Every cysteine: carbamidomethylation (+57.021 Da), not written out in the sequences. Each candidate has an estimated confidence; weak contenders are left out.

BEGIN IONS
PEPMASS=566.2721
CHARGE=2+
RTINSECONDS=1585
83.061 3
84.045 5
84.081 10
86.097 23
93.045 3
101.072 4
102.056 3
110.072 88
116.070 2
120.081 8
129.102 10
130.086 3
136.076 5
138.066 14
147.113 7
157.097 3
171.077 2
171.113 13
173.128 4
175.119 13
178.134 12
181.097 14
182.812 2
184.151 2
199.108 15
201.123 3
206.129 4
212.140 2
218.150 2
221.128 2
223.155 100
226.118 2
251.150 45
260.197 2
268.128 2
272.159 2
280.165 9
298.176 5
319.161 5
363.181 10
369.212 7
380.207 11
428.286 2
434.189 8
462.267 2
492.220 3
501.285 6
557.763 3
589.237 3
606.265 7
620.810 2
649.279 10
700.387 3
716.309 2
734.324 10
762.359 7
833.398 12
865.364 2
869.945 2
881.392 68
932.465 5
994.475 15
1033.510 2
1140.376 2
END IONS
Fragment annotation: a2 at 223.155 | immonium H at 110.072 | y7 at 881.392 | b2 at 251.150 | immonium L/I at 86.097 | y8 at 994.475 | y1 at 175.119 | b3-H2O at 380.207 | y3 at 363.181 | y6 at 734.324 | immonium F at 120.081 | y5 at 606.265 | immonium E-H2O at 84.045 | immonium Q at 101.072 | immonium E at 102.056 | y4 at 492.220 | precursor-NH3²⁺ at 557.763 | y5-NH3 at 589.237 | y6-H2O at 716.309
Best match: HIFQNEGMR
Estimated confidence: secure
Mods: none
Bonds covered: 7 of 8
Precursor neutral mass: 1130.530 Da

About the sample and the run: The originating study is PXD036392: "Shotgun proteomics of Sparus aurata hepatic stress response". The biological material was derived from Sparus aurata. Recorded for this sample: material: liver; trial: net handling; time: 45 days. Protein digestion was performed with trypsin. The mass spectrometer was Q Exactive.